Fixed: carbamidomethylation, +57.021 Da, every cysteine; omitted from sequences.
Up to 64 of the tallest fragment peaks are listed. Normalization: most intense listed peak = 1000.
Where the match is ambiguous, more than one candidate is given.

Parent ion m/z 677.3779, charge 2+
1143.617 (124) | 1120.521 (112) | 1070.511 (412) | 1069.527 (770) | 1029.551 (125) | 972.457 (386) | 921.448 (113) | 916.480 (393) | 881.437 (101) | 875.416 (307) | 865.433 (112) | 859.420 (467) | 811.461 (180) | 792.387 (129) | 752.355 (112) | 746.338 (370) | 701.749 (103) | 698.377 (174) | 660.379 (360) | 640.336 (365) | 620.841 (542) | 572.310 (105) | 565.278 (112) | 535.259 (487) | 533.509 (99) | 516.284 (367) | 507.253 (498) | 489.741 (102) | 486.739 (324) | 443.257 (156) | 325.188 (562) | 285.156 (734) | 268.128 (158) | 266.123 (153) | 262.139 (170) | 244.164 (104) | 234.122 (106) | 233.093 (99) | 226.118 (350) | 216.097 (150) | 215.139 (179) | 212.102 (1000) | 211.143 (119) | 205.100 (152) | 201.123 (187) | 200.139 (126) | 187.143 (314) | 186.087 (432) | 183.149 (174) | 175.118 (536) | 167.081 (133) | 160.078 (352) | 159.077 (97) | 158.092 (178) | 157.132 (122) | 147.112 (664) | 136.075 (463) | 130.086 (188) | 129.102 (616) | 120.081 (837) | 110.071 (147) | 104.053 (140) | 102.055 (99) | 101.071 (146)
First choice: IPNIYLHQIDK
Est. probability: 0.99
Next best: none
PTMs: none; Elemental formula: C63H100N16O17; Mass error: -2.9 ppm; Intensity explained: 27%; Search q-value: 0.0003; Observed mass: 1352.741 Da; Order not shown by the fragments: Y5-L6, H7-I9
Interpreted peaks: 147.112 y1, 129.102 y1-18, 325.188 b3, 620.841 y10(2+), 136.075 immonium Y, 916.480 y7, 640.336 y5, 130.086 y1-17, 183.149 a2, 262.139 y2, 110.071 immonium H, 101.071 immonium Q, 1143.617 y9, 211.143 b2, 572.310 y9(2+)

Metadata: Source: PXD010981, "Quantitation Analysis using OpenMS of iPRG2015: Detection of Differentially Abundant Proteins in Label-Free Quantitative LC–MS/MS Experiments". Material from Saccharomyces cerevisiae was analysed. Sample details: strain: S288c (ATCC 204508); material: tryptic digest of whole cells with spiked-in protein digests; spike-in mixture: sample 1. The protein sample was treated with trypsin for digestion. Fragmentation by HCD; spectra measured on Q Exactive.